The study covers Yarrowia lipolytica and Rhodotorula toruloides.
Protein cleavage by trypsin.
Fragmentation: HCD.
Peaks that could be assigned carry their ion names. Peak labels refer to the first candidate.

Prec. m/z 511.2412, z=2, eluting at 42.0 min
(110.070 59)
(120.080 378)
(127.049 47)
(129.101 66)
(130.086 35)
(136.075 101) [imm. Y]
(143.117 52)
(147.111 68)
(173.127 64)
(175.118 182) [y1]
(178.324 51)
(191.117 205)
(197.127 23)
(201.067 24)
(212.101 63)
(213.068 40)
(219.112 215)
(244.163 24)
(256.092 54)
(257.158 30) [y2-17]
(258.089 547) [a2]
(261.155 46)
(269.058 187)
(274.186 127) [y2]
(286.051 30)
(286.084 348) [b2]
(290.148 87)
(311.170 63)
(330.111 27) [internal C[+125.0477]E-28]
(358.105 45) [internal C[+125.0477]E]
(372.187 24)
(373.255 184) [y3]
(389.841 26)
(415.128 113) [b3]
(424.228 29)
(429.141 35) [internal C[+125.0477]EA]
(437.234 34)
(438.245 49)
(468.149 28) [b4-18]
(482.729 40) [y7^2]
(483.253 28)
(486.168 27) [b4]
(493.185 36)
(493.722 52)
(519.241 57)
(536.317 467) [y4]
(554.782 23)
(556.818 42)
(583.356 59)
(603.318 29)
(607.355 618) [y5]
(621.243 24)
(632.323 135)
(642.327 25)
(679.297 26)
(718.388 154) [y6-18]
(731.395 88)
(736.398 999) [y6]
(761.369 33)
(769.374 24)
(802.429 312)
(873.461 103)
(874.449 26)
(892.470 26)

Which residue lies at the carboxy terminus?
Arginine (R).

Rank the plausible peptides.
GC[+125.0477]EAYVVR, 99%
Probable second peptide in the scan: FAAVLEENK [z=2] - 147.111 is y1, 219.112 is b2, 261.155 is y2, 290.148 is b3, 519.241 is y4, 632.323 is y5, 731.395 is y6, 802.429 is y7, 873.461 is y8